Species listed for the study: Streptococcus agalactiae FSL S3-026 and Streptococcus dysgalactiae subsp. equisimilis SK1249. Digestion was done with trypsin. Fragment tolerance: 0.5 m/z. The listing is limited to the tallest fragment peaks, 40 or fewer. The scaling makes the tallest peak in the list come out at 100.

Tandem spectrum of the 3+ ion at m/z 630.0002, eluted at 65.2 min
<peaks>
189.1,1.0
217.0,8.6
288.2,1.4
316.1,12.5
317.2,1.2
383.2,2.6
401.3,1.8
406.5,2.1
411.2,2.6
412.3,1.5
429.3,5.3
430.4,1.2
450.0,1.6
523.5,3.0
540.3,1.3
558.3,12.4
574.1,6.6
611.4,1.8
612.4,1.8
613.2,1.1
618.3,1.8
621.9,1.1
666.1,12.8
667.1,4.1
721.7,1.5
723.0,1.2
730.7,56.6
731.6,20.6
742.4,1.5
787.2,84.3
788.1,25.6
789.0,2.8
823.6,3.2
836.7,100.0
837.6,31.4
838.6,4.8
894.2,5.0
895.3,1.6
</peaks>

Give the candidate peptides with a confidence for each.
TDVIEAITFSTQHLANK - 0.99

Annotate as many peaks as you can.
836.7 is y(15)^2; 787.2 is y(14)^2; 730.7 is y(13)^2; 666.1 is y(12)^2; 316.1 is b(3); 558.3 is b(5); 217.0 is b(2); 574.1 is y(10)^2; 429.3 is b(4); 894.2 is y(16)^2; 523.5 is y(9)^2; 411.2 is b(4)-18; 383.2 is y(10)^3; 406.5 is y(7)^2; 430.4 is b(4) isotope